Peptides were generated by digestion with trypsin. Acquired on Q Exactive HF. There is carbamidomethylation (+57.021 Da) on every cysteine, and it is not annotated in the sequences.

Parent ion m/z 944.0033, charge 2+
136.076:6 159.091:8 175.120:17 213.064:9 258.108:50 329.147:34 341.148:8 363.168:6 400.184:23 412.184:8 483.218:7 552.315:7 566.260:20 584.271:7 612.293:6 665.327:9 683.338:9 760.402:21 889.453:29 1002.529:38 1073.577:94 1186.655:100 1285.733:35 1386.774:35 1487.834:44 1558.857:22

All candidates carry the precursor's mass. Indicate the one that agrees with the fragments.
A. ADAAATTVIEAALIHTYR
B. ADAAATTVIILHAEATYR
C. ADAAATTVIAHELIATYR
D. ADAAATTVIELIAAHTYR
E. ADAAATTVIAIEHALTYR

E
b and y ions matched: 10 for A, 10 for B, 11 for C, 10 for D and 14 for E.

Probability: 99%
Peak assignments:
1186.655: y10
1073.577: y9
258.108: b3
1487.834: y13
1002.529: y8
1386.774: y12
1285.733: y11
329.147: b4
889.453: y7
400.184: b5
1558.857: y14
760.402: y6
175.120: y1
683.338: b8-H2O
552.315: y4
483.218: b6-H2O
584.271: b7-H2O
136.076: immonium Y